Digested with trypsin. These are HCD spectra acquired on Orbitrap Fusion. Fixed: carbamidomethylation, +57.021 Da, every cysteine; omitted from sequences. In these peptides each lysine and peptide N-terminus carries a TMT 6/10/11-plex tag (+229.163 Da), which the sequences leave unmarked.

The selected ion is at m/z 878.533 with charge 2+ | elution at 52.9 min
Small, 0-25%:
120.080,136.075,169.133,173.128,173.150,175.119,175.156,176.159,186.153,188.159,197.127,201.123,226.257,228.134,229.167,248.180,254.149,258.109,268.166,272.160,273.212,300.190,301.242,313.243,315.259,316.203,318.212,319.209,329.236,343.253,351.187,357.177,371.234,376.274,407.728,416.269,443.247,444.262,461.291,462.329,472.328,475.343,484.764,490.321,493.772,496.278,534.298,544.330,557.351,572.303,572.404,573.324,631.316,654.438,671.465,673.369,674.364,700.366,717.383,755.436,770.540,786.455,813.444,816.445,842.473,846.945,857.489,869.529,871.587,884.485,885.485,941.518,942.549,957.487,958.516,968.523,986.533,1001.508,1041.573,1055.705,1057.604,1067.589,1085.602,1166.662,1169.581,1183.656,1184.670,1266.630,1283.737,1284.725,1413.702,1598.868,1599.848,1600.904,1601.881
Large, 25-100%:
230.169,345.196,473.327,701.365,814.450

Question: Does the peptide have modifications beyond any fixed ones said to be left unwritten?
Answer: The answer is no.

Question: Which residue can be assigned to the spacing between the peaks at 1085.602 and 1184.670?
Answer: Subtraction gives 99.068, which matches the residue mass of valine (V) (99.068).

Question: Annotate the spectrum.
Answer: {"y1": 376.274, "y2": 473.327, "y4": 671.465, "y6": 871.587, "y8": 1055.705, "b1": 345.196, "b2": 444.262, "b4": 701.365, "b5": 814.450, "b6": 885.485, "b7": 986.533, "b8": 1085.602, "b9": 1184.670, "b10": 1283.737, "y4-NH3": 654.438, "b7-H2O": 968.523, "b8-H2O": 1067.589, "b9-H2O": 1166.662, "a2": 416.269, "a3": 544.330, "a4": 673.369, "a5": 786.455, "a6": 857.489, "a8": 1057.604, "parent-H2O^2": 869.529, "internal-VP-CO": 169.133, "internal-TV-CO": 173.128, "internal-VP": 197.127, "internal-TV": 201.123, "internal-VQ": 228.134, "internal-ATV-H2O": 254.149, "internal-QE": 258.109, "internal-ATV": 272.160, "internal-TVV": 300.190, "internal-VQE": 357.177, "cleaved tag": 230.169}

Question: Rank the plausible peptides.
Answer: DVQEIATVVVPK 0.99

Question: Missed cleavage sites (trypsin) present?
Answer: It has none.

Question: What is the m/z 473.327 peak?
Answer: m/z 473.327 is assigned as y2, that is, the last 2 residues (PK), charge 1+.

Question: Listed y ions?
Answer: y1, y2, y4, y6 and y8.

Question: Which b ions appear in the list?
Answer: b1, b2, b4, b5, b6, b7, b8, b9 and b10.